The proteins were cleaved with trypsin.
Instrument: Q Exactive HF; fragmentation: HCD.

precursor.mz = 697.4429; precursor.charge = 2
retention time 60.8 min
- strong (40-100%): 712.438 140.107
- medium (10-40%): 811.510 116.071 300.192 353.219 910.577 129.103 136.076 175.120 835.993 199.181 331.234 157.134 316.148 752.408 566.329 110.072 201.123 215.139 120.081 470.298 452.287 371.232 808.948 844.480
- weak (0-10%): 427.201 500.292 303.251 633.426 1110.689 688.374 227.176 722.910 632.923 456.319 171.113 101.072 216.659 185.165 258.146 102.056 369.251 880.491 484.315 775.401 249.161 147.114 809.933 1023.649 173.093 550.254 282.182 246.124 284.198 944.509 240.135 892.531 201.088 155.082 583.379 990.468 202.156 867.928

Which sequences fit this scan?
LGLSLVVPGGGIK[+56.0262]K
Estimated confidence: strong, 90%

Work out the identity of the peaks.
129.103 y(1)-H2O
147.114 y(1)
171.113 b(2)
240.135 internal GLS-H2O
258.146 internal GLS
282.182 internal SLV-H2O
284.198 b(3)
300.192 internal SLV
331.234 y(2)
353.219 b(4)-H2O
371.232 b(4)
456.319 a(5)
484.315 b(5)
566.329 internal PGGGIK[+56.0262]
583.379 b(6)
712.438 y(7)
811.510 y(8)
910.577 y(9)
1023.649 y(10)
1110.689 y(11)

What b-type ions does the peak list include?
b2, b3, b4, b5 and b6.

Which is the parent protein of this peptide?
Gamma-soluble NSF attachment protein (NAPG, Q99747), residues 269 to 282.